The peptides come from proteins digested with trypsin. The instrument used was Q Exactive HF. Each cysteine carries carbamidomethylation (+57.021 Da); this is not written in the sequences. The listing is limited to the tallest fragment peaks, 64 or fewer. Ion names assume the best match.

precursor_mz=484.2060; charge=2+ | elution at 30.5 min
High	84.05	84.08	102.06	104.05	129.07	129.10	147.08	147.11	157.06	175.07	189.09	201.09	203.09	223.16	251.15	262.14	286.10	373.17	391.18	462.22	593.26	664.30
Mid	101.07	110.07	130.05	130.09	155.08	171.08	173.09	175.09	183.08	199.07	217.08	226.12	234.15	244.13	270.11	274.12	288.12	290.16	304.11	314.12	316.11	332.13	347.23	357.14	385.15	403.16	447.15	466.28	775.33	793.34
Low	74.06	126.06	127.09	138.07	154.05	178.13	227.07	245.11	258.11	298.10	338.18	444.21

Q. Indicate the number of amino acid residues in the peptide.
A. Peptide length = 9 residues.

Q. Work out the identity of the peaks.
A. y1 +K 147.11 | y2 +D 262.14 | y3 +E 391.18 | y4 +A 462.22 | y5 +M 593.26 | y6 +A 664.30 | y7 +E 793.34 | b2 +SS 175.07 | b3 +E 304.11 | y1-18 129.10 | y1-17 130.09 | y2-18 244.13 | y2-17 245.11 | y3-18 373.17 | y4-18 444.21 | y7-18 775.33 | b2-18 157.06 | b3-18 286.10 | b4-18 357.14 | a2 147.08 | int. EA-28 173.09 | int. AM-28 175.09 | int. EA-18 183.08 | int. SE-28 189.09 | int. SE-18 199.07 | int. EA 201.09 | int. AM 203.09 | int. SE 217.08 | int. SEA-18 270.11 | int. AMA 274.12 | int. SEA 288.12 | int. AED-18 298.10 | int. EAM-18 314.12 | int. AED 316.11 | int. EAM 332.13 | int. EAMA 403.16 | int. MAED 447.15 | immonium E-18 84.05 | immonium K-17 84.08 | immonium E 102.06 | immonium M 104.05

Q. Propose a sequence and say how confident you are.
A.
1. SSEAMAEDK	99%

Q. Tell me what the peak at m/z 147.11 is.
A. Peak m/z 147.11 -> y1: the last residue (K), charge 1+.